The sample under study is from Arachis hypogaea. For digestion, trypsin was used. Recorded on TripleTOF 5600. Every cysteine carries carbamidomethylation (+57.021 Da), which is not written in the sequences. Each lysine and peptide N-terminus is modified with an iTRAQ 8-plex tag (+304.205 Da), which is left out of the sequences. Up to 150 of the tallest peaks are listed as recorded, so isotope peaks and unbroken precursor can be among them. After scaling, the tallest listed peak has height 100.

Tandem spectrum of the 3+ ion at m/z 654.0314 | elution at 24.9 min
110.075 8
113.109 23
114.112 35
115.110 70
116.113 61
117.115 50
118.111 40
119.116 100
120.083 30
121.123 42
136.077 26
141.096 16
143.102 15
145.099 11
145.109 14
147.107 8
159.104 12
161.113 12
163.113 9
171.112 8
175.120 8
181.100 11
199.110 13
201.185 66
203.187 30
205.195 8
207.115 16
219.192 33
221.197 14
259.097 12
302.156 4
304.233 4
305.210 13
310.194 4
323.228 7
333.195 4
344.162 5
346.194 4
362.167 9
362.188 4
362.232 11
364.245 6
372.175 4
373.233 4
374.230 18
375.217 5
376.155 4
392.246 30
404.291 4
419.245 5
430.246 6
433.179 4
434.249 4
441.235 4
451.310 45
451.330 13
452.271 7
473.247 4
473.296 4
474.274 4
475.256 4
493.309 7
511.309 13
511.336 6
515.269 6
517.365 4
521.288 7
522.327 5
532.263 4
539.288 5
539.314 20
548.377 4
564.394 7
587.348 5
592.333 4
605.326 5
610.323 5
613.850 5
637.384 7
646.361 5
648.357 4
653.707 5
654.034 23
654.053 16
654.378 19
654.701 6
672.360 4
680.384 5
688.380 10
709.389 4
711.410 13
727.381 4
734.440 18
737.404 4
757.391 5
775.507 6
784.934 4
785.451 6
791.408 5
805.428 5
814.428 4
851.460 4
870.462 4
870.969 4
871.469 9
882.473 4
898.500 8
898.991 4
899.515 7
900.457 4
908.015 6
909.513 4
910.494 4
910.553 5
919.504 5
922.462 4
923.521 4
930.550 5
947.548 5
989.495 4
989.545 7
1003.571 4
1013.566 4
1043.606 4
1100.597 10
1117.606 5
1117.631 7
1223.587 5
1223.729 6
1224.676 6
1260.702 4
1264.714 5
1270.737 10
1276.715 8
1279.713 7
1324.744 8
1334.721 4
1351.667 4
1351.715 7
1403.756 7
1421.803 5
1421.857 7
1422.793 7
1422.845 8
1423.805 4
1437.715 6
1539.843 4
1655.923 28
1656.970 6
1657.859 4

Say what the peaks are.
ion	m/z
y1 +K	451.310
y2 +W	637.384
y3 +P	734.440
y7	1223.729
y8 +T	1324.744
y9 +P	1421.803
y9++	711.410
y10++ +F	784.934
b1 +S	392.246
b2 +F	539.314
b4 +PT	737.404
b6 +YL	1013.566
b8++ +GR	613.850
y5-NH3	930.550
y6-NH3++	522.327
b5-H2O	882.473
b8-NH3++	605.326
a1	364.245
a2	511.309
internal-PTYL	475.256
internal-PTYLGR	688.380
imm(Y)	136.077
tag ion	305.210
reporter ion	113.109
reporter ion	114.112
reporter ion	115.110
reporter ion	116.113
reporter ion	117.115
reporter ion	118.111
reporter ion	119.116

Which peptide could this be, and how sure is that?
SFPTYLGRPWK - confident, 99%

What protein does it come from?
Pectinesterase (Ahy_A07g034094, A0A445CB12), residues 506 to 516; number of other genes with the same peptide: 3.

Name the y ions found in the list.
y1, y2, y3, y7, y8, y9 and y10.

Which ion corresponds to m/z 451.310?
m/z 451.310 corresponds to y1, i.e. the last residue (K), charge 1+.

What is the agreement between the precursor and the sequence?
The calculated m/z comes out at 654.0470, for an error of -23.9 ppm.